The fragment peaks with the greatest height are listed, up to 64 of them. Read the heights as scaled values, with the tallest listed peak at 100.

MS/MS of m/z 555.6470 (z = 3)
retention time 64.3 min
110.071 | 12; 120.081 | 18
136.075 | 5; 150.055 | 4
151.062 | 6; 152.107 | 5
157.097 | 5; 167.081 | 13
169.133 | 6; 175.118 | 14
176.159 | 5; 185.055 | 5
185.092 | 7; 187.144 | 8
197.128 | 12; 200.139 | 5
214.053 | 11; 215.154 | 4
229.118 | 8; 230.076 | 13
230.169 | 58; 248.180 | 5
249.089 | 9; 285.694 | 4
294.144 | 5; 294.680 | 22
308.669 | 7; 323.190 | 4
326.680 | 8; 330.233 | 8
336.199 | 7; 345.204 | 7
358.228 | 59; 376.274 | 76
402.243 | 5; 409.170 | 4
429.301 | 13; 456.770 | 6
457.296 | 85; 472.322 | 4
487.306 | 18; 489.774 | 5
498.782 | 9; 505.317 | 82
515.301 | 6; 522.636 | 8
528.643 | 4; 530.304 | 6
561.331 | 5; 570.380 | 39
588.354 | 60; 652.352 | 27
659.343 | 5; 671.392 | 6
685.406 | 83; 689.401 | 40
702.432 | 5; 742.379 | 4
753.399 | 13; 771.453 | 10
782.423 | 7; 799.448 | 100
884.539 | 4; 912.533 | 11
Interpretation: [TMT6plex]-QVLDNLTM[Oxidation]EK[TMT6plex], 0.99
Formula: C66[13C]8H127N15[15N]2O23S; Calculated mass: 1663.9221 Da; Precursor mass error: -1.7 ppm; Intensity explained: 76%; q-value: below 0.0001; Protein's organism: Homo sapiens
Interpreted peaks: 229.118 -> internal-LD, 230.076 -> internal-DN, 230.169 -> intact tag, 249.089 -> internal-TM[Oxidation], 294.680 -> y3-CH4SO++, 326.680 -> y3++, 330.233 -> a1, 358.228 -> b1, 376.274 -> y1, 429.301 -> a2, 457.296 -> b2, 487.306 -> y2-H2O, 505.317 -> y2, 570.380 -> b3, 588.354 -> y3-CH4SO, 652.352 -> y3, 685.406 -> b4, 689.401 -> y4-CH4SO, 753.399 -> y4, 771.453 -> a5, 782.423 -> b5-NH3, 799.448 -> b5, 884.539 -> a6, 912.533 -> b6

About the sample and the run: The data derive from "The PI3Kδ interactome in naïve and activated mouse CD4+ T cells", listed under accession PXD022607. The sample under study is from Mus musculus. Conditions of this sample: material: CD4+ T cell blasts; extract: streptavidin affinity purification; mixed: p110δ-AviTag vs control pull-down, unstimulated vs TCR-stimulated. Proteolytic enzyme: trypsin. Acquired on Q Exactive Plus with HCD.